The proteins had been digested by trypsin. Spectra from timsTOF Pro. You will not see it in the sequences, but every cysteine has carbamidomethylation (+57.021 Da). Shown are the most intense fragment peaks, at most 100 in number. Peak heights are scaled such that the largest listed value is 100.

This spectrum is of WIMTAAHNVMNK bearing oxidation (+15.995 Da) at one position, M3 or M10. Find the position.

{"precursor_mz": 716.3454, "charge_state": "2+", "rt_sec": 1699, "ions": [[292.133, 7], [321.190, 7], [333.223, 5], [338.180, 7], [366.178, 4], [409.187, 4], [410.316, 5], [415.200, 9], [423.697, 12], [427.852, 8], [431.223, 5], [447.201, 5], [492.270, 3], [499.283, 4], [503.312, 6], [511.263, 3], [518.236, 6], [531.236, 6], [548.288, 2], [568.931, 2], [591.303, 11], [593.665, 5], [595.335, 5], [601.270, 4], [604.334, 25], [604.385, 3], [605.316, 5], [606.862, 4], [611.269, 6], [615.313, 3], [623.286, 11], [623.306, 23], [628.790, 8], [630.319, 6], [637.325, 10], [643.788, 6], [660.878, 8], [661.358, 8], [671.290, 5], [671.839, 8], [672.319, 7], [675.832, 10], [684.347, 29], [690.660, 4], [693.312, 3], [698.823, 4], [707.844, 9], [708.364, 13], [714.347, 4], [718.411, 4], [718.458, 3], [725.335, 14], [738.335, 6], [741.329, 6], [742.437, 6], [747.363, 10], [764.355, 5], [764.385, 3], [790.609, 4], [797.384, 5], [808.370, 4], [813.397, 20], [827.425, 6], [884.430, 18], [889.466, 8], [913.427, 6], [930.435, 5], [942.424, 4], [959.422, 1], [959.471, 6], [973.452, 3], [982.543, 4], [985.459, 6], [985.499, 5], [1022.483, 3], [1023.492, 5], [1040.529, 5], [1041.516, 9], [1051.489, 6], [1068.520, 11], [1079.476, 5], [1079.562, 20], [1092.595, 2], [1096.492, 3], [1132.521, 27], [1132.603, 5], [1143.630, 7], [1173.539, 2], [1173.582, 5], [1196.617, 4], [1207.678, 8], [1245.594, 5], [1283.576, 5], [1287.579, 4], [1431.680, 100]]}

The modification must be on M3, not on M10, to fit y5 at 605.316, y7 at 813.397 and y8 at 884.430. The site is M3, that is, WIM[+15.9949]TAAHNVMNK.

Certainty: 0.99
Annotation: 447.201 [b3]; 591.303 [y11-CH4SO++]; 601.270 [b5-H2O]; 605.316 [y5]; 623.306 [y11++]; 672.319 [b6-H2O]; 684.347 [prec-CH4SO++]; 707.844 [prec-NH3++]; 725.335 [y6-NH3]; 813.397 [y7]; 884.430 [y8]; 985.499 [y9]; 1022.483 [b9-H2O]; 1068.520 [y10-CH4SO]; 1132.521 [y10]; 1245.594 [y11]; 1431.680 [prec]